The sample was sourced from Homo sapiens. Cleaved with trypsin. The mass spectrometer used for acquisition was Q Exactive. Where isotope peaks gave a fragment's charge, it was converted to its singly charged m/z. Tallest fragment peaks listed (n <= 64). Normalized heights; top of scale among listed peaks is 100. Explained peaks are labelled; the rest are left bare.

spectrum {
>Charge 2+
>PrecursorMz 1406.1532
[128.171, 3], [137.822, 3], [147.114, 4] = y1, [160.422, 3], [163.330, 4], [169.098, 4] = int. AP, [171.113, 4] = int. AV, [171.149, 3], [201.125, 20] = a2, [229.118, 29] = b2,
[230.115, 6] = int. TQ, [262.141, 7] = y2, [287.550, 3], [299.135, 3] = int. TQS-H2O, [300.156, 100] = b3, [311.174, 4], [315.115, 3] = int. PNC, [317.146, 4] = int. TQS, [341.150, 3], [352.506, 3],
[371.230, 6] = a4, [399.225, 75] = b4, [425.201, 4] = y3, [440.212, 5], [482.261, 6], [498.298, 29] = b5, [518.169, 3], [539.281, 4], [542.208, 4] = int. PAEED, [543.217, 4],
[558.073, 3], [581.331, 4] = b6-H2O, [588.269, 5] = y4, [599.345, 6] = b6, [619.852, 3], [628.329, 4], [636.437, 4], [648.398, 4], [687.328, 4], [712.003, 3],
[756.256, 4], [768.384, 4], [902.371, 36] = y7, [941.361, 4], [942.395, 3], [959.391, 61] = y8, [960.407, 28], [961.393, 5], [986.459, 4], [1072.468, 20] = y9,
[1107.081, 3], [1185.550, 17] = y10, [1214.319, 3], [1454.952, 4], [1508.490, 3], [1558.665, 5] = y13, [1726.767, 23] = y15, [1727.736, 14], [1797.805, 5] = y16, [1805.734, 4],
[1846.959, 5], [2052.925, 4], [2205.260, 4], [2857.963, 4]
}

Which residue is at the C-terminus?
That is lysine (K).

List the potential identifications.
DLAVVTQSAEAPAEEDLLGPNCYYDK, high

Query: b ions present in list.
b2, b3, b4, b5 and b6.

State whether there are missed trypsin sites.
It has none.

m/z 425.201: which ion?
Peak at m/z 425.201, assigned y3: the last 3 residues (YDK), charge 1+.

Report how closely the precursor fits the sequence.
The error is -1.4 ppm relative to the theoretical m/z of 1406.1551.